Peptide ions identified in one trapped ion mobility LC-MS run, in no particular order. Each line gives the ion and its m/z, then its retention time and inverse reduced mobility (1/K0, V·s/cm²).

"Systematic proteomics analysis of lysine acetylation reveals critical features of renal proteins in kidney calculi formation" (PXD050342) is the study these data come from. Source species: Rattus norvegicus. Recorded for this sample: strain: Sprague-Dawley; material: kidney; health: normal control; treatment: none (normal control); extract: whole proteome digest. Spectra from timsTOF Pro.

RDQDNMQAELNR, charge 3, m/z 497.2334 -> 1/K0 0.768, RT 12.9 min
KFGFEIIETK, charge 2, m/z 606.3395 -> 1/K0 0.944, RT 50.5 min
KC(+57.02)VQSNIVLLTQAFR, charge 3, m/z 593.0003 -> 1/K0 0.888, RT 64.7 min
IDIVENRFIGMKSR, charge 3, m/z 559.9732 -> 1/K0 0.845, RT 42.1 min
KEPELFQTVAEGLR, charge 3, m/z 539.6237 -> 1/K0 0.816, RT 60.5 min
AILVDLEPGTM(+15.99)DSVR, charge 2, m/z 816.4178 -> 1/K0 1.082, RT 57.4 min
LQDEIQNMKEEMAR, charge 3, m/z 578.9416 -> 1/K0 0.857, RT 35.5 min
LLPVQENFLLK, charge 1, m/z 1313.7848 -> 1/K0 1.346, RT 72.6 min
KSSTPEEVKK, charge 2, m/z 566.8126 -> 1/K0 0.879, RT 6.1 min
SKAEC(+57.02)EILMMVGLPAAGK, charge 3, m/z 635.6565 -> 1/K0 0.823, RT 73.2 min
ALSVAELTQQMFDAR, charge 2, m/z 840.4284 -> 1/K0 1.118, RT 79.5 min
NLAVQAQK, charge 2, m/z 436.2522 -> 1/K0 0.809, RT 10.4 min
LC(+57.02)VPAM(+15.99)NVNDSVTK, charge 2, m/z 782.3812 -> 1/K0 1.038, RT 31.1 min
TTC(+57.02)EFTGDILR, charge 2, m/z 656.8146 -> 1/K0 0.945, RT 46.4 min
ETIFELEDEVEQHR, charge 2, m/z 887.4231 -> 1/K0 1.112, RT 61.8 min
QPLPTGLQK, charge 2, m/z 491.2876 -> 1/K0 0.849, RT 24.0 min
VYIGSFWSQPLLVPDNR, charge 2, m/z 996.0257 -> 1/K0 1.203, RT 80.2 min
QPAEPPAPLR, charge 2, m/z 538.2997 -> 1/K0 0.945, RT 23.0 min
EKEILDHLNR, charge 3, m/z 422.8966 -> 1/K0 0.759, RT 16.4 min
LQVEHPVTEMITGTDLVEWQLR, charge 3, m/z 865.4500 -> 1/K0 1.142, RT 78.6 min